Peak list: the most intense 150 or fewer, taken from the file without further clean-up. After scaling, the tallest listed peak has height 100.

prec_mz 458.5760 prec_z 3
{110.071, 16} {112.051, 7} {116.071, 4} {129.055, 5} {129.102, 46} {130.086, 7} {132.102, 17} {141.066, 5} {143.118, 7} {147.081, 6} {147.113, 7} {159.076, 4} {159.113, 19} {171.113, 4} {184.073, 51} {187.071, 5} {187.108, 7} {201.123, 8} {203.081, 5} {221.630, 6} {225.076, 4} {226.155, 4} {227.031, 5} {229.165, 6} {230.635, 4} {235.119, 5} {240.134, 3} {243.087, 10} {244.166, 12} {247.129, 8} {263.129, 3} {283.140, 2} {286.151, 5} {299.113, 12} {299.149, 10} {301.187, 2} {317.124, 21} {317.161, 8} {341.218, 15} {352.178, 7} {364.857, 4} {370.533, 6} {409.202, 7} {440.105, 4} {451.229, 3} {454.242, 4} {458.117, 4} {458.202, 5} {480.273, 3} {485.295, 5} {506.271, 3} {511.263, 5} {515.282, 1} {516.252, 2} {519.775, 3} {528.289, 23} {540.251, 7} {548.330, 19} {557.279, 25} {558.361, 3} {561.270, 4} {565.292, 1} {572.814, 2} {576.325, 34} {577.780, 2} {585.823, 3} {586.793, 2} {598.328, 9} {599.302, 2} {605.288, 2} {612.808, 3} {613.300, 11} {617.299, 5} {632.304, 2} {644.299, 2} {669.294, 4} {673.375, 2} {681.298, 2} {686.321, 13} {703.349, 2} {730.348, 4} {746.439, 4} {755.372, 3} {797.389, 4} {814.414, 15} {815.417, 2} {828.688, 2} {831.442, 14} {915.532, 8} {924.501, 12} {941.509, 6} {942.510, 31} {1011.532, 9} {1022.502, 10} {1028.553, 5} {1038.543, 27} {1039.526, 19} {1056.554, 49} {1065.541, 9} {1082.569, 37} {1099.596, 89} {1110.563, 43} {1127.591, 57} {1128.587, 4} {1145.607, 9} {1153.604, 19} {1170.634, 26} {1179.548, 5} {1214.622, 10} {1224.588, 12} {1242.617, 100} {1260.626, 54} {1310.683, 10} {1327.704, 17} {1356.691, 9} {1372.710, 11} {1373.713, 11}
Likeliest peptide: RERDEKKNADL
Assignment confidence: confident
Modified residues: none | Formula: C55H96N20O21 | Calculated monoisotopic mass: 1372.7059 Da | Precursor error: +0.2 ppm | Share of listed intensity explained: 42% | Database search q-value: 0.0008 | Taxon: Homo sapiens | Order taken from the database: R1-E2
Peak annotations:
1242.62,b10
1099.60,a9
1127.59,b9
1056.55,b8
1110.56,b9-NH3
942.51,b7
1038.54,b8-H2O
557.28,b4
1039.53,b8-NH3
132.10,y1
814.41,b6
686.32,b5
924.50,b7-H2O
1373.71,precursor
613.30,b10-NH3^2
1214.62,a10
247.13,y2
540.25,b4-NH3
221.63,b3^2
1028.55,a8
286.15,b2
1128.59,b9 13C
669.29,b5-NH3
797.39,b6-NH3
612.81,b10-H2O^2
519.78,b8-H2O^2
815.42,b6 13C

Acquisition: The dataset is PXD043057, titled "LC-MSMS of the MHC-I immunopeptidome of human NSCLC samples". Sample: Homo sapiens. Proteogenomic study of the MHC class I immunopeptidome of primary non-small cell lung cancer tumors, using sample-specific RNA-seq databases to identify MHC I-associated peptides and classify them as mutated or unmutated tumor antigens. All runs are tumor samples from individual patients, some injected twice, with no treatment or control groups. Experimental condition: material: lung tumor tissue; clinical group: non-small cell lung carcinoma; extract: MHC class I immunoprecipitation (W6/32), eluted peptides. Protease treatment was omitted before the peptides were measured. The peptides were measured on orbitrap.